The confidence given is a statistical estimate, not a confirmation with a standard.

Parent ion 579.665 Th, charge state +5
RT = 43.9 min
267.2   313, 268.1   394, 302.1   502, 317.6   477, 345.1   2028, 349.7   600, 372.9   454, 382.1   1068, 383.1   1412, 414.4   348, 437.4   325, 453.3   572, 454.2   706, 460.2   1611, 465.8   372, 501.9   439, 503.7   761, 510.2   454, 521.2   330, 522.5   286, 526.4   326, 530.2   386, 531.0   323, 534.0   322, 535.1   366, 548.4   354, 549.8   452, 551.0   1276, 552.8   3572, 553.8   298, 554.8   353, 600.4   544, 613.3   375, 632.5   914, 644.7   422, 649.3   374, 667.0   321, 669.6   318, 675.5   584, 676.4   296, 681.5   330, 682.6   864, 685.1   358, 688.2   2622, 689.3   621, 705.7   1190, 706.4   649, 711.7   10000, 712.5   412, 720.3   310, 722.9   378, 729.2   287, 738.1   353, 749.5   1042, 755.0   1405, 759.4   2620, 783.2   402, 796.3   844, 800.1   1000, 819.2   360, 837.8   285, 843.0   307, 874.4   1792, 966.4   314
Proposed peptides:
1) M[Oxidation]GQAGSTISNSHAQPFDFPDDSQNAKK - 0.99
Mods: oxidation on M1 | Monoisotopic mass: 2893.2937 Da | Matched intensity: 29% | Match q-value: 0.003 | From protein: Gap junction alpha-1 protein (Gja1, P23242) | Position in protein: 320-346 | Measured neutral mass: 2893.289 Da | Order taken from the database: M1-T7, S11-Q14, P15-Q23, N24-K27
Annotated peaks: y4 = 460.2; b6-H2O = 530.2; b7 = 649.3; y18(3+) = 682.6; y19(3+) = 711.7; y20(3+) = 749.5; y13(2+) = 755.0; y17(2+) = 966.4

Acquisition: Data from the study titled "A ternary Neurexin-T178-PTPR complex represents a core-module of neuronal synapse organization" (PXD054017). Species listed for the study: Mus musculus and Rattus norvegicus. Multi-epitope affinity purifications with many antibodies against synaptic proteins, using solubilized mouse brain membranes, were analysed by label-free MS to map trans-synaptic protein networks; IgG and target-knockout APs serve as negative controls. Knockdown of the tetraspanin T178B in cultured neurons tested its role in the Neurexin-T178-PTPR core module. Sample details: material: brain membrane fraction; treatment: affinity purification with anti-NXPH3; method: Orbitrap Elite, CID top10. The proteins were cleaved with trypsin. Fragmentation = CID. The fragment scans are low resolution (about ±0.5 m/z).